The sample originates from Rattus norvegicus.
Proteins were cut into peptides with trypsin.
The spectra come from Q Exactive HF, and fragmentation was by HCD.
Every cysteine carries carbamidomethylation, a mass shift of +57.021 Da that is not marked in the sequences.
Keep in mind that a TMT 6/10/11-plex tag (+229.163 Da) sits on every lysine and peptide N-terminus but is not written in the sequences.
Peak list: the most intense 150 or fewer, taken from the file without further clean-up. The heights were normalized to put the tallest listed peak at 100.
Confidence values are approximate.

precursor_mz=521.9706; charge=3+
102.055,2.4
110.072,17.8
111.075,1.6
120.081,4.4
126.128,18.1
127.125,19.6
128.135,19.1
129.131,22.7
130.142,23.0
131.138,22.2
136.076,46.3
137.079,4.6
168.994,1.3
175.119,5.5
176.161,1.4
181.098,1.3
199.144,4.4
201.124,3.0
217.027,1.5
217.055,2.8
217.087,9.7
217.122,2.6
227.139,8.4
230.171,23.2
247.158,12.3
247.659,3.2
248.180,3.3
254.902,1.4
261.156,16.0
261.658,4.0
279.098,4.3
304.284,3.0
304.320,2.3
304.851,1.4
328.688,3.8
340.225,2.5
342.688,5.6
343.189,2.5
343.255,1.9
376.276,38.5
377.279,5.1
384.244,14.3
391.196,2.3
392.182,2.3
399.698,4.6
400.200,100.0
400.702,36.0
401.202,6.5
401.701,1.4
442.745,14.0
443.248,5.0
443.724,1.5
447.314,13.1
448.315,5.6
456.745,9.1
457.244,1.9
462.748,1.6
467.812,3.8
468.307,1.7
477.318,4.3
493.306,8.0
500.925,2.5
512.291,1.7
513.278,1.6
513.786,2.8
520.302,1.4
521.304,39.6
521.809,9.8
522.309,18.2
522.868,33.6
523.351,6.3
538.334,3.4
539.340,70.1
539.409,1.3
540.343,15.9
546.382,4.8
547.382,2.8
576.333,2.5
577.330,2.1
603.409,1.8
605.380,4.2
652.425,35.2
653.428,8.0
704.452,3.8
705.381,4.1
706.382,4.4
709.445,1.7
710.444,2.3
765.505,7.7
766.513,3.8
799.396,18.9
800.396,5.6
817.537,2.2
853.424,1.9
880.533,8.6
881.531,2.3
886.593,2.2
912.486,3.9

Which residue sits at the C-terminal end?
K (lysine).

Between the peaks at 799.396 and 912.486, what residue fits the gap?
The spacing of 113.090 matches leucine or isoleucine (L/I), whose residue mass is 113.084.

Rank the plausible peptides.
PGHYDILYK - 0.99

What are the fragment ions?
376.276	y1
539.340	y2
652.425	y3
765.505	y4
880.533	y5
384.244	b2
261.156	b3 2+
342.688	b4 2+
799.396	b5
400.200	b5 2+
912.486	b6
456.745	b6 2+
513.278	b7 2+
513.786	y6-NH3 2+
391.196	b5-H2O 2+
493.306	a3
279.098	internal YD
392.182	internal YDI
110.072	Imm-H
136.076	Imm-Y
230.171	tag ion
126.128	reporter
127.125	reporter
128.135	reporter
129.131	reporter
130.142	reporter
131.138	reporter
111.075	Imm-H isotope
137.079	Imm-Y isotope
261.658	b3 2+ isotope
343.189	b4 2+ isotope
377.279	y1 isotope
400.702	b5 2+ isotope
401.202	b5 2+ 2nd isotope
401.701	b5 2+ 3rd isotope
457.244	b6 2+ isotope
540.343	y2 isotope
653.428	y3 isotope
766.513	y4 isotope
800.396	b5 isotope
881.531	y5 isotope

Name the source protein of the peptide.
Ubiquitin thioesterase OTUB1 (Otub1, B2RYG6), residues 263 to 271 (shared; other genes: 1).

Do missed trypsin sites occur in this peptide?
No missed sites.

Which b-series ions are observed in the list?
b2, b3, b4, b5, b6 and b7.